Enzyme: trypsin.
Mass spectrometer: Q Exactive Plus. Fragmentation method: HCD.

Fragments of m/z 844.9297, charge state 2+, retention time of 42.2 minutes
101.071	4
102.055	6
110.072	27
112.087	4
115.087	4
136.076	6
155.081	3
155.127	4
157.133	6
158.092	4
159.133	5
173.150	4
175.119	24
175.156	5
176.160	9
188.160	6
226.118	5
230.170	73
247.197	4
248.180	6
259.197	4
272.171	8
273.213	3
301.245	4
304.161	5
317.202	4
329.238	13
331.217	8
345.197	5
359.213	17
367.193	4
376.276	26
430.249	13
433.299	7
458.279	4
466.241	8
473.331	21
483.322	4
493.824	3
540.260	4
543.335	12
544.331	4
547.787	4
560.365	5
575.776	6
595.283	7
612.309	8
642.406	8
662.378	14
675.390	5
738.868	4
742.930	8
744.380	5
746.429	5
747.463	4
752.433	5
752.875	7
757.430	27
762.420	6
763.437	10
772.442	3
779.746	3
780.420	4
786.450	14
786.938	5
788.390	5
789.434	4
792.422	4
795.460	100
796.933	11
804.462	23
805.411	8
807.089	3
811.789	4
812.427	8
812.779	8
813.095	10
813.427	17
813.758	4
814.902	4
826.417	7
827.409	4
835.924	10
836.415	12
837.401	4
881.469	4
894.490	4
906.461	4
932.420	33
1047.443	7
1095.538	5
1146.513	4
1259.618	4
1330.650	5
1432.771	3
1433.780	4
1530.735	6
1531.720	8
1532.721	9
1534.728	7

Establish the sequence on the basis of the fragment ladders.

The precursor sits at m/z 844.9297 with charge 2+, so the neutral mass is 1687.845 Da.

y series, C-terminal residue first, counted from water plus a proton (19.018):
y1 175.119: +156.101 = R
y(n) 466.241: +291.122 = tentatively Q + Y, order unknown
y(n) 595.283: +129.042 = E
y(n) 932.420: +337.137 = a gap that this step does not resolve
y(n) 1047.443: +115.023 = D
y(n) 1146.513: +99.070 = V
y(n) 1330.650: +184.137 = tentatively A + L/I, order unknown
Beyond the last y ion, up to the whole peptide (MH+): 358.20 = E with the terminal +229.16

b series read N-terminus first; origin at a proton (1.007):
b1 359.213: +358.206 = E with the terminal +229.16
b2 430.249: +71.036 = A
b3 543.335: +113.086 = L/I
b4 642.406: +99.071 = V
b5 757.430: +115.024 = D
b6 894.490: +137.060 = H

Joining the ladders at b 894.490 and y 595.283: 200.09 = tentatively A + E, order unknown

These steps get as far as (+229.16)-EALVDH[gap 200.09]E[gap 291.122]R, leaving the gaps open. Mass does not tell L from I, so L stands for either.

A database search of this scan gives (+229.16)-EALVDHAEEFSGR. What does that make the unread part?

200.09: AE, 200.080 by calculation
291.122: FSG, 291.122 by calculation
Its calculated mass is 1687.837 Da, and the precursor gives 1687.845.

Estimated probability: 99%
Peak annotations: 102.055 [imm E], 110.072 [imm H], 112.087 [imm R-NH3], 158.092 [y1-NH3+], 175.119 [y1+], 230.170 [intact tag], 331.217 [a1+], 359.213 [b1+], 430.249 [b2+], 466.241 [y4+], 543.335 [b3+], 547.787 [b8++], 595.283 [y5+], 612.309 [b9++], 642.406 [b4+], 757.430 [b5+], 835.924 [parent-H2O++], 836.415 [parent-NH3++], 894.490 [b6+], 932.420 [y8+], 1047.443 [y9+], 1146.513 [y10+], 1330.650 [y12+]